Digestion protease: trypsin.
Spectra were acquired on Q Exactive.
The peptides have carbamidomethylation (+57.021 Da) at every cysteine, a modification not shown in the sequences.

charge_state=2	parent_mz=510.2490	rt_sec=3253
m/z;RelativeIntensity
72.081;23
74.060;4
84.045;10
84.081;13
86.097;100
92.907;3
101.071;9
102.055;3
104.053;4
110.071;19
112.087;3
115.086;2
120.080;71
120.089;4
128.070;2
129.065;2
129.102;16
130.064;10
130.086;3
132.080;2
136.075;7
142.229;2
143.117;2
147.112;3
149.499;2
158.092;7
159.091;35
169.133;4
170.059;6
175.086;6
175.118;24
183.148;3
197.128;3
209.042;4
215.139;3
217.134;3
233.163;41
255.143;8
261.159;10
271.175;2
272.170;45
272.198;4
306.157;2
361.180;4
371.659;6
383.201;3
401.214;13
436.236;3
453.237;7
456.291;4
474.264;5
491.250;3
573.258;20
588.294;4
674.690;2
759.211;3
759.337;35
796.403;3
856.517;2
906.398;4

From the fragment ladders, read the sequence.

The precursor ion at m/z 510.2490 carries charge 2+, so its neutral mass is 1018.483 Da.

y series (read from the C-terminus; start 19.018, water plus a proton):
y1 175.118: +156.100 = R
y2 272.170: +97.052 = P
y3 401.214: +129.044 = E
y5 573.258: +172.044 = a gap (could be D + G, in either order)
y6 759.337: +186.079 = W
y7 906.398: +147.061 = F
What remains between the final y ion and the whole peptide (MH+)? 113.09 = L/I

The steps fix LFW[172.044]EPR, where a mass stands for residues that they leave open. Each L may be isoleucine.

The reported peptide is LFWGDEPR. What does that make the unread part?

GD accounts for the 172.044 gap (calc. 172.048).
Peptide mass: 1018.487 Da (calculated).

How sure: 99%
What each peak is: 84.045 (immonium E-H2O), 86.097 (immonium L/I), 102.055 (immonium E), 112.087 (immonium R-NH3), 120.080 (immonium F), 158.092 (y1-NH3), 159.091 (immonium W), 175.118 (y1), 233.163 (a2), 255.143 (y2-NH3), 261.159 (b2), 272.170 (y2), 371.659 (y6-NH3^2), 383.201 (y3-H2O), 401.214 (y3), 573.258 (y5), 759.337 (y6), 906.398 (y7)